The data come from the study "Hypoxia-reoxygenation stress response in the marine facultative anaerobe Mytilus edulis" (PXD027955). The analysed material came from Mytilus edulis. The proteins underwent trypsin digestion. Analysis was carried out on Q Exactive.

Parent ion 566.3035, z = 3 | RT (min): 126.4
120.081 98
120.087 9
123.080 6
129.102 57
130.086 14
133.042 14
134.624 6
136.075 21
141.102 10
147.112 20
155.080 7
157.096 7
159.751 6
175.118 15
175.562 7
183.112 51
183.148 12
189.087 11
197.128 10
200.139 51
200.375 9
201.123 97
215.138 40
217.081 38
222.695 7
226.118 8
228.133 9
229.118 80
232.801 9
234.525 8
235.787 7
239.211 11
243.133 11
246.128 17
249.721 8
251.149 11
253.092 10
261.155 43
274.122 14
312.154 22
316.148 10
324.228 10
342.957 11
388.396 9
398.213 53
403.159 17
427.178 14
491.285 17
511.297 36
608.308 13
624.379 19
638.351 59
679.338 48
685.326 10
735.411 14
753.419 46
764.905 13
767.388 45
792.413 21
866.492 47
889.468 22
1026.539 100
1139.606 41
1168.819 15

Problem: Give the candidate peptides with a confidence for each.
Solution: LDLSEIC(cam)LELLHNK, probability 0.99

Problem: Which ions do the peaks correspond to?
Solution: y8 (1026.54), a2 (201.12), b2 (229.12), y1-H2O (129.10), y3 (398.21), y7 (866.49), y6 (753.42), b13-NH3 2+ (767.39), y2 (261.16), y9 (1139.61), EI-CO internal (215.14), SE internal (217.08), y4 (511.30), y13 2+ (792.41), y1 (147.11), y5 (624.38), IC(cam)-CO internal (246.13), y6-H2O (735.41), y1-NH3 (130.09), IC(cam) internal (274.12), C(cam) immonium (133.04), SE-CO internal (189.09), LH internal (251.15), EI internal (243.13), DLS internal (316.15)

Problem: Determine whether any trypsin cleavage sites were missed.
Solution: No missed sites.

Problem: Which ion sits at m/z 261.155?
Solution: The ion observed at m/z 261.155 is y2. It represents the last 2 residues (NK), charge 1+.

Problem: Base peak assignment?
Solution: The signal at m/z 1026.539 is annotated y8: the last 8 residues (CLELLHNK), charge 1+.